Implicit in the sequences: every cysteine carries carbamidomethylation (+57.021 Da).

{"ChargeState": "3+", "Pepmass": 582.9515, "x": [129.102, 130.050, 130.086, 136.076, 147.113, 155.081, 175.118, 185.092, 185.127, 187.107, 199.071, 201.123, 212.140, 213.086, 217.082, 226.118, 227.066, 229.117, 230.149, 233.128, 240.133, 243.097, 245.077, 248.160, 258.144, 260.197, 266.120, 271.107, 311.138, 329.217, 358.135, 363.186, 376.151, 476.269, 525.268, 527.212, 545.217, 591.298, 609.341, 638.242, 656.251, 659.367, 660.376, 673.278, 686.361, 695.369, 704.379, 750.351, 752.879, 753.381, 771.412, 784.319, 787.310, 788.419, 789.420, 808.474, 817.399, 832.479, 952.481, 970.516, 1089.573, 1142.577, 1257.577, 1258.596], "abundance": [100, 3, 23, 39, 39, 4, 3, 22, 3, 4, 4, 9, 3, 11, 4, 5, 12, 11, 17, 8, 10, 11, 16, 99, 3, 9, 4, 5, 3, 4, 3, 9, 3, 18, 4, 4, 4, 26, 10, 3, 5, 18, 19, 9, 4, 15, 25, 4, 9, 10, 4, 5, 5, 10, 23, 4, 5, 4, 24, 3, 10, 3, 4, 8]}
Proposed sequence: [+42.0106]-AEN[+0.9840]GDKEQKLDLDTK
Reliability: 99%
PTMs: acetylation on the N-terminus and deamidation on N3
Chemical formula: C72H119N19O31
Calculated mass: 1745.8319 Da
Precursor error: +0.4 ppm
Bonds covered: 13 of 14
Neutral mass: 1745.833 Da
Order not fixed by the main ion series: G4-D5
Peak identities: y(1)-H2O+ 129.10; y(1)-NH3+ 130.09; y(1)+ 147.11; internal DT-H2O 199.07; internal LD-CO 201.12; internal DT 217.08; internal EN[+0.9840]-H2O 227.07; internal LD 229.12; y(2)-H2O+ 230.15; internal KE-H2O 240.13; b(2)+ 243.10; internal EN[+0.9840] 245.08; y(2)+ 248.16; internal KE 258.14; y(3)+ 363.19; y(4)+ 476.27; y(5)+ 591.30; y(10)++ 609.34; y(6)-H2O+ 686.36; y(12)++ 695.37; y(6)+ 704.38; b(13)++ 750.35; y(13)++ 752.88; y(13)++ 13C 753.38; b(7)+ 787.31; y(14)++ 817.40; y(7)+ 832.48; y(9)+ 1089.57

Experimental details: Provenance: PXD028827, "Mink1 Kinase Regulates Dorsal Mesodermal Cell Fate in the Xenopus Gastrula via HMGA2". The sample is from Xenopus tropicalis. Acquisition was done on LTQ Orbitrap Elite.